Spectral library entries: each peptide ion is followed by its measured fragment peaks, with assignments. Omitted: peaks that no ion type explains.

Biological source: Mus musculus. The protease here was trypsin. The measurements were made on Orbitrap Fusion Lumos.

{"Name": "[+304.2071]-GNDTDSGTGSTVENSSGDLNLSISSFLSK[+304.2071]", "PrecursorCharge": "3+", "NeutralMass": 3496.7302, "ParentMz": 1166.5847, "productMz": [120.08, 201.12, 202.08, 228.13, 305.21, 451.32, 476.28, 538.35, 591.31, 651.43, 692.35, 798.50, 807.38, 885.53, 894.41, 951.43, 972.57, 1052.48, 1085.65, 1109.50, 1172.68, 1196.53, 1279.57, 1285.76, 1297.58, 1378.64, 1396.65, 1525.70], "rel_int": [5, 7, 6, 15, 12, 55, 8, 100, 26, 50, 13, 28, 45, 28, 14, 13, 61, 21, 24, 16, 30, 17, 10, 10, 21, 10, 26, 18], "assignment": ["immonium F", "int TV", "int NS", "int LN", "whole tag", "y1", "b2", "y2", "b3", "y3", "b4", "y4", "b5", "y5", "b6", "b7", "y6", "b8", "y7", "b9", "y8", "b10", "b11-H2O", "y9", "b11", "b12-H2O", "b12", "b13"]}
Confidence: firm